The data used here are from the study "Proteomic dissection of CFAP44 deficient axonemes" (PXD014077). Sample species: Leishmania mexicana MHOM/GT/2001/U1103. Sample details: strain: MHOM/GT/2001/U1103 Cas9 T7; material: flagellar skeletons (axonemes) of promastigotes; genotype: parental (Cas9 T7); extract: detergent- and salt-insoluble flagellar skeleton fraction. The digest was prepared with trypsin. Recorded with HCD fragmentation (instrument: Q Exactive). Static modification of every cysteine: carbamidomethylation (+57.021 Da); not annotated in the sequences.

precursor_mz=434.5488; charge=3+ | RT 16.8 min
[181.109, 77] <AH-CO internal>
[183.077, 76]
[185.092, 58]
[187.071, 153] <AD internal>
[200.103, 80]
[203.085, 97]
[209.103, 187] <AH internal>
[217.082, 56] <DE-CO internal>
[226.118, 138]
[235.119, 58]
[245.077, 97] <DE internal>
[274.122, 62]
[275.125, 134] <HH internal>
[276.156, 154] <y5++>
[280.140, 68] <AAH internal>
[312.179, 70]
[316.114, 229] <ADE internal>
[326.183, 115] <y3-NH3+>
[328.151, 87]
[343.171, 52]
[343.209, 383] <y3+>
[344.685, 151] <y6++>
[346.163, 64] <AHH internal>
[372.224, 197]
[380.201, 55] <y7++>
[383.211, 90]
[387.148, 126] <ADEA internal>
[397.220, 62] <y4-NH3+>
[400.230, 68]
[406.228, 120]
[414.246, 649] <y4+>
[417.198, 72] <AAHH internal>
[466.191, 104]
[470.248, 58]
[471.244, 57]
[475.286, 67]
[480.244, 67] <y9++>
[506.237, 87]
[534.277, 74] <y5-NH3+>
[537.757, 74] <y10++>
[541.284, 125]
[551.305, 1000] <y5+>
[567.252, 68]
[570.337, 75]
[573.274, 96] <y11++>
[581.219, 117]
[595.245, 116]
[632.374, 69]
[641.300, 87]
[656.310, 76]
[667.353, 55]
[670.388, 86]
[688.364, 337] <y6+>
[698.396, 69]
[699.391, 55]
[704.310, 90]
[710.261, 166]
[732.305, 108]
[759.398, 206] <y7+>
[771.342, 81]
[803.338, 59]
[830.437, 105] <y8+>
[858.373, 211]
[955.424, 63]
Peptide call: GVADEAAHHAPAR - 0.99
PTMs: none; Elemental formula: C54H84N20O18; Error: -2.1 ppm; Share of listed intensity explained: 58%; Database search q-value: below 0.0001; Measured neutral mass: 1300.625 Da; Stretches of unproven order: G1-V2, P11-R13
Probably mixed in: AMAAPSDDASAHR [z=3] - 203.085 b2+; 274.122 b3+; 312.179 y2+; 470.248 y4+; 541.284 y5+; 656.310 y6+; 771.342 y7+; 858.373 y8+; 955.424 y9+